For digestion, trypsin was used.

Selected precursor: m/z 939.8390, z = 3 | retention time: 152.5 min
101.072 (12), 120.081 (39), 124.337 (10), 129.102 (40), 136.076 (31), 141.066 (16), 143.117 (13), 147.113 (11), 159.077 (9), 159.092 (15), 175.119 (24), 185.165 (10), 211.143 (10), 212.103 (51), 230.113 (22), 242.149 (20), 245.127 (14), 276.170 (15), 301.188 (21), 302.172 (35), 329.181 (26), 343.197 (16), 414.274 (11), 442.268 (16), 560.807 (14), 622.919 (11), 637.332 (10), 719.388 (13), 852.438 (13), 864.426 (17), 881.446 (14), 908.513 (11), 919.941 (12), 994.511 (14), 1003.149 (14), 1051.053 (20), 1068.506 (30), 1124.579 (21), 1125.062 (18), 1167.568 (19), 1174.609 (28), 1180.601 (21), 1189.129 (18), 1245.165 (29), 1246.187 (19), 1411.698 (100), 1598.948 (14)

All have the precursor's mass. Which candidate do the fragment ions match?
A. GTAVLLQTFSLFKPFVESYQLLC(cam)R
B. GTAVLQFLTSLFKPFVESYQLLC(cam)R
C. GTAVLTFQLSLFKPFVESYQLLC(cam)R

The answer is GTAVLQFLTSLFKPFVESYQLLC(cam)R, option B. Matched b and y ions stand at 10 for A, 13 for B and 10 for C.

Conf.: 0.99
Matched peaks: 101.07 = Q immonium; 120.08 = F immonium; 136.08 = Y immonium; 141.07 = b2-H2O; 159.08 = b2; 175.12 = y1; 212.10 = b3-H2O; 230.11 = b3; 242.15 = int. LQ; 245.13 = int. PF; 276.17 = int. FK; 301.19 = a4; 302.17 = int. LTS; 329.18 = b4; 442.27 = b5; 852.44 = y6; 994.51 = y16 2+; 1051.05 = y17 2+; 1068.51 = y8; 1124.58 = y18 2+; 1167.57 = y9; 1245.17 = y20 2+; 1411.70 = y11